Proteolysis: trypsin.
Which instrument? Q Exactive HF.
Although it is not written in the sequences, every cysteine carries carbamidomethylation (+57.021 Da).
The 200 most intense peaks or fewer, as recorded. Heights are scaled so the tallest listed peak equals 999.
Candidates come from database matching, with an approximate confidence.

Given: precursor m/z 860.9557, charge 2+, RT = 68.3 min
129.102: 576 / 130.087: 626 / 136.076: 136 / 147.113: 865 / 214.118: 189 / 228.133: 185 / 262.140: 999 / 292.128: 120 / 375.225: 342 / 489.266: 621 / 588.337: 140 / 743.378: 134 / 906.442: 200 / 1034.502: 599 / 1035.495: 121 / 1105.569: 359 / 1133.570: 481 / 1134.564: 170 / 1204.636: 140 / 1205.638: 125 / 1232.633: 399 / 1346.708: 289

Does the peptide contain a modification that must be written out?
No, nothing to report.

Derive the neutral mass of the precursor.
1719.897 Da; that is (m/z − 1.00728) times 2.

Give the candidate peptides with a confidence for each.
#1 NPFRVEYQVVNLDK | high

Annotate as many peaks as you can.
147.113  y1+
262.140  y2+
375.225  y3+
489.266  y4+
588.337  y5+
743.378  b6+
906.442  b7+
1034.502  b8+
1133.570  b9+
1232.633  b10+
1346.708  b11+
129.102  y1-H2O+
130.087  y1-NH3+
214.118  int. VN
228.133  int. QV
292.128  int. YQ
136.076  imm(Y)
1134.564  b9+ isotope

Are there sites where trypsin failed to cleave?
The sequence shows 1: after R4.

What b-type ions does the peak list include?
b6, b7, b8, b9, b10 and b11.

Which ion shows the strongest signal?
The ion observed at m/z 262.140 is y2+. It represents the last 2 residues (DK), charge 1+.

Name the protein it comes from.
Large ribosomal subunit protein uL15 (rplO, A0A2T7WQU0, Microbacterium testaceum), residues 101 to 114.